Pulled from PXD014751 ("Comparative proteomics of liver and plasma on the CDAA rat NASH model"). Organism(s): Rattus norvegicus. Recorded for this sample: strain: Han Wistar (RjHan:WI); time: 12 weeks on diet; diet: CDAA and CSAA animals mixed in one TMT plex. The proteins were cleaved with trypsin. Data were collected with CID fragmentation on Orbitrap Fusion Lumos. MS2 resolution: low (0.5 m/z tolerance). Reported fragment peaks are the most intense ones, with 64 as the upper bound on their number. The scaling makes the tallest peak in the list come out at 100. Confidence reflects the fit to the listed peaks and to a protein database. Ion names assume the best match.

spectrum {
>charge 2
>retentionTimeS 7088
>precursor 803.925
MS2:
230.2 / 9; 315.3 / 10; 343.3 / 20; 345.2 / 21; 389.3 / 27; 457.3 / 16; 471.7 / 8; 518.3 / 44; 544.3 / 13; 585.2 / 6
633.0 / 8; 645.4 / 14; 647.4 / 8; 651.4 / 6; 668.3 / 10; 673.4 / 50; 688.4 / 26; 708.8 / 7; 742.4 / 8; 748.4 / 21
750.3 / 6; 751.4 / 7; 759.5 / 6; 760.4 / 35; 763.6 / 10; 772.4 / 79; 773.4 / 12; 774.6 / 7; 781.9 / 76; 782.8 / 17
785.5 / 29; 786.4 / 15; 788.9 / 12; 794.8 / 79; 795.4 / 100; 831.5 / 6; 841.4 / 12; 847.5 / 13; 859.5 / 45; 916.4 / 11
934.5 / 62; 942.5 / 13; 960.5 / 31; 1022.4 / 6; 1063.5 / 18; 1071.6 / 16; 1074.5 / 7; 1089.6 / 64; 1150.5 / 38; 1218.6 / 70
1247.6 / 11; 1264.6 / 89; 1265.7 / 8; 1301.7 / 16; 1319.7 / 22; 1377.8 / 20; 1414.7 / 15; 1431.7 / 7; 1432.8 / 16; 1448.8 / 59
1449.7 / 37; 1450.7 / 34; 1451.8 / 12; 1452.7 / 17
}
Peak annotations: 389.3 -> y3 +TLR; 518.3 -> y4 +E; 647.4 -> y5 +E; 748.4 -> y6 +T; 847.5 -> y7 +V; 934.5 -> y8 +S; 1063.5 -> y9 +E; 1150.5 -> y10 +S; 1264.6 -> y11 +N; 633.0 -> y11++; 343.3 -> b1 +(tmt)-L; 457.3 -> b2 +N; 544.3 -> b3 +S; 673.4 -> b4 +E; 760.4 -> b5 +S; 859.5 -> b6 +V; 960.5 -> b7 +T; 1089.6 -> b8 +E; 1218.6 -> b9 +E; 1319.7 -> b10 +T; 1432.8 -> b11 +L; 916.4 -> y8-H2O; 1247.6 -> y11-NH3; 742.4 -> b5-H2O; 841.4 -> b6-H2O; 942.5 -> b7-H2O; 1071.6 -> b8-H2O; 1301.7 -> b10-H2O; 1414.7 -> b11-H2O; 315.3 -> a1; 645.4 -> a4; 831.5 -> a6; 794.8 -> precursor-H2O++; 1265.7 -> y11 iso1
Candidate: (tmt)-LNSESVTEETLR, probability 0.99
Mods: a TMT 6/10/11-plex tag on the N-terminus
Chemical formula: C64[13C]4H116N17[15N]O26
Bond coverage: 11 of 11
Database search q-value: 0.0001
Species: Rattus norvegicus
Measured neutral mass: 1605.835 Da
Peptide ends: one end was not made by the enzyme
Stretches of unproven order: none